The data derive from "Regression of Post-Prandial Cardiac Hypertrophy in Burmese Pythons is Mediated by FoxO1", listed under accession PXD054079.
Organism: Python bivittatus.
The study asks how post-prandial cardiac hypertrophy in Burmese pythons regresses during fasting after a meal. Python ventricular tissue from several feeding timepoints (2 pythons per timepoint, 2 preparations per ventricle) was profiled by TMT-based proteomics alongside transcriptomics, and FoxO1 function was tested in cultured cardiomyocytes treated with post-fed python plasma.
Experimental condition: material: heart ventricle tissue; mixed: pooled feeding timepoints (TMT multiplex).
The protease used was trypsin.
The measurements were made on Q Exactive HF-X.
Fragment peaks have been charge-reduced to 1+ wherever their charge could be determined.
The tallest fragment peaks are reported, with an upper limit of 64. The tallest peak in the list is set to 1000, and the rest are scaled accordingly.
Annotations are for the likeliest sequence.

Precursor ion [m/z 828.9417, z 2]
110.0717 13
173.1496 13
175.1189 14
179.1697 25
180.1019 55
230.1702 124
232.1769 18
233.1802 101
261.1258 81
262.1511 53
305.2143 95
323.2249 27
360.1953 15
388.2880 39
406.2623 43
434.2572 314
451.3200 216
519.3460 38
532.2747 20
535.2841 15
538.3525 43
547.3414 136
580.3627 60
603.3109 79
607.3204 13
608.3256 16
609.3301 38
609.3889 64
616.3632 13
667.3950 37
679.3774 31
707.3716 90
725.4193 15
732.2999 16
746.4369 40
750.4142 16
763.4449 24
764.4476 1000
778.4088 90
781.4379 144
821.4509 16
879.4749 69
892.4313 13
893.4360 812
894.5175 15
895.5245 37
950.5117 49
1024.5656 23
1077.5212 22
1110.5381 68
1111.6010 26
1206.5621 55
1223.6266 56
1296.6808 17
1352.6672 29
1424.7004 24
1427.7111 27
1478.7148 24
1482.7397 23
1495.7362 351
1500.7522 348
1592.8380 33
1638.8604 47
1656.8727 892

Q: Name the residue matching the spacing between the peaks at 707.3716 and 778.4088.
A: The match is alanine (A): gap 71.0372, residue mass 71.0371.

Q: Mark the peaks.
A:
* 451.3200 = y1 +K[+304.2071]
* 580.3627 = y2 +E
* 667.3950 = y3 +S
* 764.4476 = y4 +P
* 879.4749 = y5 +D
* 950.5117 = y6 +A
* 1110.5381 = y7 +C[+57.0215]
* 1223.6266 = y8 +I
* 434.2572 = b1 +[+304.2071]-E
* 547.3414 = b2 +I
* 707.3716 = b3 +C[+57.0215]
* 778.4088 = b4 +A
* 893.4360 = b5 +D
* 1077.5212 = b7 +PS
* 1206.5621 = b8 +E
* 746.4369 = y4-H2O
* 603.3109 = y8-H2O^2
* 406.2623 = a1
* 519.3460 = a2
* 679.3774 = a3
* 750.4142 = a4
* 1656.8727 = precursor
* 305.2143 = tag ion

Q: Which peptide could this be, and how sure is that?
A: [+304.2071]-EIC[+57.0215]ADPSEK[+304.2071] (confident, 99%)

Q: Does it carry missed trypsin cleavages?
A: Count: 0.

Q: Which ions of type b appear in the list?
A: b1, b2, b3, b4, b5, b7 and b8.